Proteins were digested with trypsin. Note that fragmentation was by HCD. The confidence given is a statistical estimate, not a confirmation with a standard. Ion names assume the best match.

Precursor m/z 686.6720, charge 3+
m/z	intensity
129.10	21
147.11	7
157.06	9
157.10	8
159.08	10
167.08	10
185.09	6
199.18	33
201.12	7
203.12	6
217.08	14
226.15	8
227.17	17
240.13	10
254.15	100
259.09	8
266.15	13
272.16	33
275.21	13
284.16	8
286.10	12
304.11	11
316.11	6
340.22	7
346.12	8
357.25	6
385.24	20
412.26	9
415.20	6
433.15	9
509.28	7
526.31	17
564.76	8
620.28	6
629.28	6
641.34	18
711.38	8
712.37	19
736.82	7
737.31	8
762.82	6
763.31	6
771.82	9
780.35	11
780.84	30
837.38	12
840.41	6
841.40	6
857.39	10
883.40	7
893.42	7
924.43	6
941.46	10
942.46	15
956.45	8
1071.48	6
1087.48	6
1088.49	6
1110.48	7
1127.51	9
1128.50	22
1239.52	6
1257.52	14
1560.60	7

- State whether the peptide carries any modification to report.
  Yes, specifically deamidation on N15.

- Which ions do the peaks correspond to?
  254.15 → b3-H2O
199.18 → int(IL-CO)
272.16 → b3
780.84 → y14^2
129.10 → y1-H2O
385.24 → b4
712.37 → y6
641.34 → y5
526.31 → y4
227.17 → int(IL)
942.46 → y8
217.08 → int(SE)
275.21 → y2
837.38 → y15^2
286.10 → int(SSE-H2O)
304.11 → int(SSE)
941.46 → y17-H2O^2
159.08 → b2
412.26 → y3
433.15 → int(SSEE)
259.09 → int(EE)
346.12 → int(SEE)
564.76 → y10^2
956.45 → b18^2
509.28 → y4-NH3
201.12 → int(IS)
883.40 → b17-H2O^2
147.11 → y1
629.28 → y11^2
357.25 → a4
620.28 → y11-H2O^2
316.11 → int(EEG)

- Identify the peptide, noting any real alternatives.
  GTILISSEEGETEAN(deam)NHKK (almost certain, 98%)

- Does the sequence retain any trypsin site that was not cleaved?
  Total missed: 1 (after K18).

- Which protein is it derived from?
  SUMO-activating enzyme subunit 2 (UBA2, Q9UBT2), residues 487 to 505.

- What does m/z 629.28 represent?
  Peak m/z 629.28 -> y11^2: the last 11 residues (EGETEANNHKK), charge 2+.